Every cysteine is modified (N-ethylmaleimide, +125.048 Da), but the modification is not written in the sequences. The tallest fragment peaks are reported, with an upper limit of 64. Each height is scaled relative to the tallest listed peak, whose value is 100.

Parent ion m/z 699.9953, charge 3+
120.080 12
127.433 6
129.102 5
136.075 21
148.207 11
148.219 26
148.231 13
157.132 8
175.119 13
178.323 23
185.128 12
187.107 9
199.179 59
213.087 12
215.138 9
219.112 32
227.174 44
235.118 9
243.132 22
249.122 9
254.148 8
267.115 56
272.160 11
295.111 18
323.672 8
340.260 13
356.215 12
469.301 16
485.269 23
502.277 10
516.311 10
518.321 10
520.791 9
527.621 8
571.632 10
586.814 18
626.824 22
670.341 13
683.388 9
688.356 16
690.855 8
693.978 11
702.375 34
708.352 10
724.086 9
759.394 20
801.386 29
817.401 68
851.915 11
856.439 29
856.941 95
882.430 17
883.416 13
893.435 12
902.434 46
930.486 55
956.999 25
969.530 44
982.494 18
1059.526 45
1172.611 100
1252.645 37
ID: YMTTFDSPDAPLAWAHFK
Posterior probability: 0.99
PTMs: none | Calculated mass: 2096.9666 Da | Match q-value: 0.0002 | Stretches of unproven order: Y1-M2, F5-D6, P8-D9, P11-L12, A15-K18
Identified fragments: 120.080 imm. F, 129.102 y1-H2O, 136.075 imm. Y, 267.115 a2, 295.111 b2, 485.269 y8^2, 502.277 y4, 520.791 y9^2, 626.824 y11^2, 670.341 y12^2, 688.356 y5, 759.394 y6, 801.386 y14^2, 851.915 y15^2, 893.435 y16-H2O^2, 902.434 y16^2, 969.530 y8, 1252.645 y11

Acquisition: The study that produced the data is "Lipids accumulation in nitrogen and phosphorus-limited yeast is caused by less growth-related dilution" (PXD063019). Species listed for the study: Yarrowia lipolytica and Rhodotorula toruloides. Proteolysis: trypsin. Fragmentation used: HCD.